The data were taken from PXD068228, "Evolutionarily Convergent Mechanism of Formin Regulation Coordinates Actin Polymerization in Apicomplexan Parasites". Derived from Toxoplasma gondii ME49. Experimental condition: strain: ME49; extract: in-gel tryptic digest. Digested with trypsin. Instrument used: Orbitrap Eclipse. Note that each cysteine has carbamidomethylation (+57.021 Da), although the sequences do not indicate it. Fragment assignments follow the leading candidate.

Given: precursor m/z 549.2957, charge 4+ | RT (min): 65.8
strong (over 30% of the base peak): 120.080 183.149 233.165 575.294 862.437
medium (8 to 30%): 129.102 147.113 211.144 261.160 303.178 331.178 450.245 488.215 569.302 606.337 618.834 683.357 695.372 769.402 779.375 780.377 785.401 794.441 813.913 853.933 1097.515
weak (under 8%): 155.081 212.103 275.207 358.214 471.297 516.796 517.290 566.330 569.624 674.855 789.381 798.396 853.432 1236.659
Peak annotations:
ion	m/z
y1	147.113
y2	275.207
y4	566.330
y5	695.372
y6	794.441
y10	1236.659
y10++	618.834
y11++	683.357
y13++	785.401
y14++	813.913
y15++	862.437
y15+++	575.294
b2	261.160
b3	358.214
b4	471.297
y1-H2O	129.102
y8-H2O++	516.796
y8-NH3++	517.290
y15-H2O++	853.432
a2	233.165
int. PG	155.081
int. PL-CO	183.149
int. PL	211.144
int. PGG	212.103
int. PGGFE	488.215
imm(F)	120.080
y15-H2O++ isotope	853.933
Sequences that fit:
#1 IFPLPGGFEGEQKVEQYKK: very high, 99%
Mods: none | Calculated monoisotopic mass: 2193.1470 Da | Error: +3.0 ppm | Bonds covered: 12 of 18 | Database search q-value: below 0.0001 | Organism: Toxoplasma gondii | Precursor neutral mass: 2193.154 Da | Residues whose order the peaks leave open: I1-F2, G7-F8, G10-K13, Q16-Y17